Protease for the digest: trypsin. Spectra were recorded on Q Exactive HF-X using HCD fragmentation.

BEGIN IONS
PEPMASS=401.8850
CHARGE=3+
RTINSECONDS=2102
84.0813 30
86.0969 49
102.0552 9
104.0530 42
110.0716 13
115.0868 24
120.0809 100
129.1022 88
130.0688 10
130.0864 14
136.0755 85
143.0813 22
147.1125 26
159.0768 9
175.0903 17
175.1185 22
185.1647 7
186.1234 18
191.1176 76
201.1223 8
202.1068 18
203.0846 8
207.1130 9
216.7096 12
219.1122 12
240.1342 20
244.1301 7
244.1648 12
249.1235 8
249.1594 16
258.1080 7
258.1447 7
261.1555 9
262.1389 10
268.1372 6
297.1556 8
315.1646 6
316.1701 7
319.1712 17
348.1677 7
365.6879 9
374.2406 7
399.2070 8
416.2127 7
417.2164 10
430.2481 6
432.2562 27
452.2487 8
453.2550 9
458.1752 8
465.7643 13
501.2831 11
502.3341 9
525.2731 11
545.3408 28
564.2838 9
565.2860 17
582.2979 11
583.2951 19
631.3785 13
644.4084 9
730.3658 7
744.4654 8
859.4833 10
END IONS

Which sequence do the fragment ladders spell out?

The precursor, m/z 401.8850 with charge state 3+, has neutral mass 1202.633 Da.

With water plus a proton (19.018) as the starting point, the y ladder from the C-terminus reads:
y1 147.1125: +128.0947 = K
y2 261.1555: +114.0430 = N
y3 374.2406: +113.0851 = L/I
y4 502.3341: +128.0935 = K
y5 631.3785: +129.0444 = E
y6 744.4654: +113.0869 = L/I
y7 859.4833: +115.0179 = D
From the final y ion to the whole peptide (MH+): 344.16 = a gap (residues unknown)

Combined: [344.16 Da]DLEKLNK. These steps give only the mass of each gap. Any L could be I.

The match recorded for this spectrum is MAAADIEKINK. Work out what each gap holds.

Gap 344.16 -> MAAA (344.152)
Whole peptide: calculated 1202.633 Da, measured 1202.633.

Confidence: very high, 99%
Matched peaks: 84.08 -> immonium K-17 | 86.10 -> immonium L/I | 102.06 -> immonium E | 104.05 -> immonium M | 129.10 -> y1-18 | 130.09 -> y1-17 | 147.11 -> y1 | 175.09 -> a2 | 203.08 -> b2 | 244.13 -> y2-17 | 258.11 -> internal-AAD | 261.16 -> y2 | 374.24 -> y3 | 430.25 -> y7^2+ | 465.76 -> y8^2+ | 501.28 -> y9^2+ | 502.33 -> y4 | 631.38 -> y5 | 744.47 -> y6 | 859.48 -> y7